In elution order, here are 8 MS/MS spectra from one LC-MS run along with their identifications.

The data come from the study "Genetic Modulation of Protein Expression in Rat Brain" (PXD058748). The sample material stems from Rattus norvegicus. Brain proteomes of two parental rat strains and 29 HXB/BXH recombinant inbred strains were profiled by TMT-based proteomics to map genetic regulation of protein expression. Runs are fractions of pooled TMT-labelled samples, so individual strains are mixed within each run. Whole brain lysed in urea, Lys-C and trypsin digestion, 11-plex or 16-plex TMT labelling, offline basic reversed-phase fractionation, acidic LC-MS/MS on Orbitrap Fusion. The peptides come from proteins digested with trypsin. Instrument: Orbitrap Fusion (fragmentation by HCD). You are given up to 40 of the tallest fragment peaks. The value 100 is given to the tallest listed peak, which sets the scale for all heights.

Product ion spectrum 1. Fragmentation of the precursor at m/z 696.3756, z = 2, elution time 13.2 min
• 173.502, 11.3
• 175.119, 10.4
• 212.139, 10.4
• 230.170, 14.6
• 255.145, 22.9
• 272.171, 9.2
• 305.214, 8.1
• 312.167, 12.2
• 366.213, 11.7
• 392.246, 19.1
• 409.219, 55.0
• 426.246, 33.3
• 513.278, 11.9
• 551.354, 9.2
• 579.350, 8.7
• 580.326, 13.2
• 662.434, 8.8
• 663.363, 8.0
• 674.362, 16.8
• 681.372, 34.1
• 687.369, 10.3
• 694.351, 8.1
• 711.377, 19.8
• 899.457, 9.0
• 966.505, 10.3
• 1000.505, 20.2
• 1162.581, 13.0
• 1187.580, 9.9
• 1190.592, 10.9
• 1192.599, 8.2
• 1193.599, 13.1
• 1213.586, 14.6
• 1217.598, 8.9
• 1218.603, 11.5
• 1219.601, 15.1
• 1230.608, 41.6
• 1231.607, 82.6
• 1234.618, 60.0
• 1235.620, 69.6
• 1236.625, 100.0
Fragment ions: 409.219 (y4-NH3) | 681.372 (b4) | 426.246 (y4) | 255.145 (y2-NH3) | 1000.505 (y10) | 711.377 (y7) | 392.246 (b1) | 580.326 (b3) | 312.167 (y3-NH3) | 513.278 (y5) | 175.119 (y1) | 687.369 (precursor-H2O(2+)) | 966.505 (b7) | 272.171 (y2) | 899.457 (y9) | 694.351 (y7-NH3) | 305.214 (whole tag) | 663.363 (b4-H2O)
Sequence: (+304.21)-STSTPTSPGPR
Confidence: 99%
Could also be: none close

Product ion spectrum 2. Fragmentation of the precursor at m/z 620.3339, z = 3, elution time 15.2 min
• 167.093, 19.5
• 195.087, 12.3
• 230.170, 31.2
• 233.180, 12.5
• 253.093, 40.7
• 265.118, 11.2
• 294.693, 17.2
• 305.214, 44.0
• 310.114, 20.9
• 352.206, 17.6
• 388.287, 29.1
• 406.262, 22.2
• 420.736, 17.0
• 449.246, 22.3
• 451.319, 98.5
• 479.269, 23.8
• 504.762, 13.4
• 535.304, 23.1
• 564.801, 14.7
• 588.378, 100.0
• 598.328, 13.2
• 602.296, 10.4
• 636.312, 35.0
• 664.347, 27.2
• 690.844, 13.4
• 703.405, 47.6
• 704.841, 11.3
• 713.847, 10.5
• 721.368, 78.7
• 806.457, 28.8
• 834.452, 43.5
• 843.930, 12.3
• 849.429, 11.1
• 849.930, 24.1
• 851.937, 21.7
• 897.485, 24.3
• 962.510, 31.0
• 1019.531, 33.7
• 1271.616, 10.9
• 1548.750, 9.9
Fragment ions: 588.378 (y2) | 451.319 (y1) | 721.368 (b4) | 703.405 (y3) | 305.214 (whole tag) | 834.452 (b5) | 253.093 (HD internal) | 636.312 (b9(2+)) | 1019.531 (b7) | 962.510 (b6) | 806.457 (a5) | 664.347 (b3) | 897.485 (y5) | 535.304 (b2) | 449.246 (y5(2+)) | 406.262 (b1) | 310.114 (GHD internal) | 167.093 (GH-CO internal) | 352.206 (y3(2+)) | 294.693 (y2(2+)) | 420.736 (y4(2+)) | 504.762 (y6-NH3(2+)) | 598.328 (y8(2+)) | 195.087 (GH internal) | 704.841 (b10(2+)) | 1271.616 (b9)
Sequence: (+304.21)-TEEGLQGHDHK(+304.21)
Confidence: 99%
Could also be: none close

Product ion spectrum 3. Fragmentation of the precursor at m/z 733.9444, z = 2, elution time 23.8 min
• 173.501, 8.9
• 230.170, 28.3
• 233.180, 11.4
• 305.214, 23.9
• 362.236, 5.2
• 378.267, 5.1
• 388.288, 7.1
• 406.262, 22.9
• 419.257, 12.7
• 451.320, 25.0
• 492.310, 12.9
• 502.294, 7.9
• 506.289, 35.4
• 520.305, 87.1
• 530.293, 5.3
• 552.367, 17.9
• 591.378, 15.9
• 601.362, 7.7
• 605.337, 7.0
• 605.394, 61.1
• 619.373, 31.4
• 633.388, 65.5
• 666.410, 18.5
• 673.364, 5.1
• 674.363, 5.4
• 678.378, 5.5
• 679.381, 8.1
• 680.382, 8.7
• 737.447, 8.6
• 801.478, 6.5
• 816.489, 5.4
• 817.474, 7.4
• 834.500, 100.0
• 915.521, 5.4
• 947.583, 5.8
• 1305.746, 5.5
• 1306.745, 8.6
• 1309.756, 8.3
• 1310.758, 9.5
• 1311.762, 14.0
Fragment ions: 834.500 (y5) | 520.305 (b2) | 633.388 (b3) | 605.394 (a3) | 451.320 (y1) | 305.214 (whole tag) | 406.262 (b1) | 666.410 (y3) | 552.367 (y2) | 492.310 (a2) | 737.447 (y4) | 502.294 (b2-H2O) | 817.474 (y5-NH3) | 801.478 (b5) | 947.583 (y6) | 915.521 (b6) | 816.489 (y5-H2O) | 378.267 (a1)
Sequence: (+304.21)-TNIPANTK(+304.21)
Confidence: 99%
Could also be: none close

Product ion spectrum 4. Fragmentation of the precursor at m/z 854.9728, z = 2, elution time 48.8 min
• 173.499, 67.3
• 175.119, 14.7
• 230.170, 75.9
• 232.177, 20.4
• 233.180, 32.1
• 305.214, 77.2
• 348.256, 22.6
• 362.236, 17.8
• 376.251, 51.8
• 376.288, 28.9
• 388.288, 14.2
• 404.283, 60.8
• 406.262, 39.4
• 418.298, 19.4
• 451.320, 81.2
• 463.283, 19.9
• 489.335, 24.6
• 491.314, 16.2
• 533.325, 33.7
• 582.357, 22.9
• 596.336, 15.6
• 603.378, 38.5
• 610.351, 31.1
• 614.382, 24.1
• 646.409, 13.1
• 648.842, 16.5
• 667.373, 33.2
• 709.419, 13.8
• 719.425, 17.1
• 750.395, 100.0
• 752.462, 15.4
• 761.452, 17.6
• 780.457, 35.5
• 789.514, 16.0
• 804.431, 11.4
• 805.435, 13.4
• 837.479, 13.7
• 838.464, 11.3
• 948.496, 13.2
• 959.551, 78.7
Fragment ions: 750.395 (b5) | 451.320 (y1) | 959.551 (y5) | 305.214 (whole tag) | 404.283 (b1) | 376.288 (a1) | 614.382 (y2) | 761.452 (y3) | 491.314 (b2) | 948.496 (b7)
Sequence: (+304.21)-VSSGDPTFYK(+304.21)
Confidence: 99%
Could also be: none close

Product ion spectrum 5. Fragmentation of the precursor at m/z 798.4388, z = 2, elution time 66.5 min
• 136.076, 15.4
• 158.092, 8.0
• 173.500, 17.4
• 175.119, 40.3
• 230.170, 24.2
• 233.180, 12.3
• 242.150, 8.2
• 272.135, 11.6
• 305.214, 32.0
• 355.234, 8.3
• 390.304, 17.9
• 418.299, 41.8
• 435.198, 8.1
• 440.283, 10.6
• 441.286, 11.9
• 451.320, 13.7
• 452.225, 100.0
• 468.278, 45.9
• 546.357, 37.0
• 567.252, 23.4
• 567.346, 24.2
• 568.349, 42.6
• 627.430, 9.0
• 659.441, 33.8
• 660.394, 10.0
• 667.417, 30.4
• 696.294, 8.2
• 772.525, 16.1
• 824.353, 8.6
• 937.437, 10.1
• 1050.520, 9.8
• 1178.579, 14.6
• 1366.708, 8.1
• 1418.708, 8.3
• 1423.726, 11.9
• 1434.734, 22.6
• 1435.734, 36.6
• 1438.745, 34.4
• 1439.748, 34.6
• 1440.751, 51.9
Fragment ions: 452.225 (y3) | 418.299 (b1) | 175.119 (y1) | 546.357 (b2) | 659.441 (b3) | 305.214 (whole tag) | 567.252 (y4) | 390.304 (a1) | 772.525 (b4) | 136.076 (imm(Y)) | 1178.579 (y9) | 272.135 (y2-NH3) | 937.437 (y7) | 1050.520 (y8) | 824.353 (y6) | 355.234 (QLL internal) | 696.294 (y5) | 242.150 (QL internal) | 435.198 (y3-NH3) | 158.092 (y1-NH3)
Sequence: (+304.21)-LQLLQEDYNR
Confidence: 99%
Could also be: none close

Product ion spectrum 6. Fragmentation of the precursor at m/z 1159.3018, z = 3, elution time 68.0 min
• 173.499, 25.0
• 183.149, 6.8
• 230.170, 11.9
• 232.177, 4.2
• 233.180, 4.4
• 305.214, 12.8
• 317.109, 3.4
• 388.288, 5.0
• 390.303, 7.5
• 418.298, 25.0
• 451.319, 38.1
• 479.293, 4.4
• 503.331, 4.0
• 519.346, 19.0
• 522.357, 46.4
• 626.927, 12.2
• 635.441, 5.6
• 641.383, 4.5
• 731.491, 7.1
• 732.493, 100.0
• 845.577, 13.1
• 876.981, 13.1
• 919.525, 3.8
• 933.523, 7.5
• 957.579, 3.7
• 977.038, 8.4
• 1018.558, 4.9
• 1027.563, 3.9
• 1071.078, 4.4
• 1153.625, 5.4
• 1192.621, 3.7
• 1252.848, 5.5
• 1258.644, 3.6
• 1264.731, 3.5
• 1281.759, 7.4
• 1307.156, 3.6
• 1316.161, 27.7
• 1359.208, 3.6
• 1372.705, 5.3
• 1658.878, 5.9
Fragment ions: 732.493 (y4) | 522.357 (y2) | 451.319 (y1) | 1316.161 (b23(2+)) | 418.298 (b1) | 519.346 (b2) | 845.577 (y5) | 876.981 (b14(2+)) | 305.214 (whole tag) | 977.038 (b16(2+)) | 933.523 (b15(2+)) | 390.303 (a1) | 1281.759 (b9) | 635.441 (y3) | 1153.625 (precursor-NH3(3+)) | 1372.705 (b24(2+)) | 1018.558 (b17-H2O(2+)) | 641.383 (b9(2+)) | 1071.078 (b18(2+)) | 479.293 (b6(2+)) | 1027.563 (b17(2+)) | 1192.621 (b21-H2O(2+)) | 957.579 (b6) | 1258.644 (b22(2+)) | 1307.156 (b23-H2O(2+)) | 1264.731 (b9-NH3) | 317.109 (SND internal)
Sequence: (+304.21)-LTPANRPINPSTGELSTSSSSNDIPIAK(+304.21)
Confidence: 99%
Could also be: none close

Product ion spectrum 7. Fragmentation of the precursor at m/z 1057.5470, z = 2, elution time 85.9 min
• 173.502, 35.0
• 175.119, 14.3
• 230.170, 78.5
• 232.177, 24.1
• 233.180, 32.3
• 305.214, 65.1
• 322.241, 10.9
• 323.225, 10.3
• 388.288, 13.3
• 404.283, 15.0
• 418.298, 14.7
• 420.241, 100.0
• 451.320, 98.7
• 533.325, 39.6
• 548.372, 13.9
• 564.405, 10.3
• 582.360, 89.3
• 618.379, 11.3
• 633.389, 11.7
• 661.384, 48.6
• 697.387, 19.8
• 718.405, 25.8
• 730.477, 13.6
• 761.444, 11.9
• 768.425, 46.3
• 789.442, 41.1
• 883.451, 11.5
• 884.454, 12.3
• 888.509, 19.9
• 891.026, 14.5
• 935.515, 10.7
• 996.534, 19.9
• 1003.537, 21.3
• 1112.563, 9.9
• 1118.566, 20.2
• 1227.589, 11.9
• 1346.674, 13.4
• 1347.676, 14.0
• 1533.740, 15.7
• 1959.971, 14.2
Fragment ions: 420.241 (b1) | 451.320 (y1) | 582.360 (y2) | 305.214 (whole tag) | 661.384 (b3) | 768.425 (y4) | 789.442 (b5) | 533.325 (b2) | 718.405 (b4) | 1003.537 (b7) | 1118.566 (b8) | 888.509 (b6) | 996.534 (y6) | 697.387 (y3) | 1347.676 (b10 iso1) | 1346.674 (b10) | 884.454 (y5 iso1) | 761.444 (a5) | 633.389 (a3) | 883.451 (y5)
Sequence: (+304.21)-DLQGAVDDLDADMK(+304.21)
Confidence: 99%
Could also be: none close

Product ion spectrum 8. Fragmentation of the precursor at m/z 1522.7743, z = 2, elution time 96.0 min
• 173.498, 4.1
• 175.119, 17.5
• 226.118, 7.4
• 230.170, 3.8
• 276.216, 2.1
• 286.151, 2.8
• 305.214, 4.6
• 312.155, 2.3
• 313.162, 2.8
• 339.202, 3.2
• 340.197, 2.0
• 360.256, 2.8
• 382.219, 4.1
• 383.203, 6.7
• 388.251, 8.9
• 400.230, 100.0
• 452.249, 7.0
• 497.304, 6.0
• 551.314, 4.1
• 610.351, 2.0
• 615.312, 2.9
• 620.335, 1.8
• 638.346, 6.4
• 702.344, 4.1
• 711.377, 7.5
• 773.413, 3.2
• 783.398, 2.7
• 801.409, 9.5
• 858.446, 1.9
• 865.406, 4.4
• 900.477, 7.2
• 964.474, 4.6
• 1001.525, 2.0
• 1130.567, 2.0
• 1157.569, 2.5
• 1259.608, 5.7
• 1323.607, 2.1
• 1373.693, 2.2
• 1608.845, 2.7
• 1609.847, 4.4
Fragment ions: 400.230 (y3) | 175.119 (y1) | 801.409 (b4-CH4SO) | 711.377 (y6) | 226.118 (PQ internal) | 900.477 (b5-CH4SO) | 452.249 (b1) | 383.203 (y3-NH3) | 638.346 (b3-CH4SO) | 1259.608 (b8-CH4SO) | 305.214 (whole tag) | 964.474 (b5) | 1609.847 (y14 iso1) | 865.406 (b4) | 702.344 (b3) | 382.219 (y3-H2O) | 551.314 (b2-CH4SO) | 339.202 (LPQ internal) | 615.312 (b2) | 286.151 (y2-NH3) | 1608.845 (y14) | 1157.569 (y10) | 312.155 (PVD internal) | 1323.607 (b8) | 1130.567 (b7-CH4SO) | 1001.525 (b6-CH4SO) | 858.446 (y7)
Sequence: (+304.21)-M(+15.99)YSYVTEELPQLINANFPVDPQR
Confidence: 99%
Could also be: none close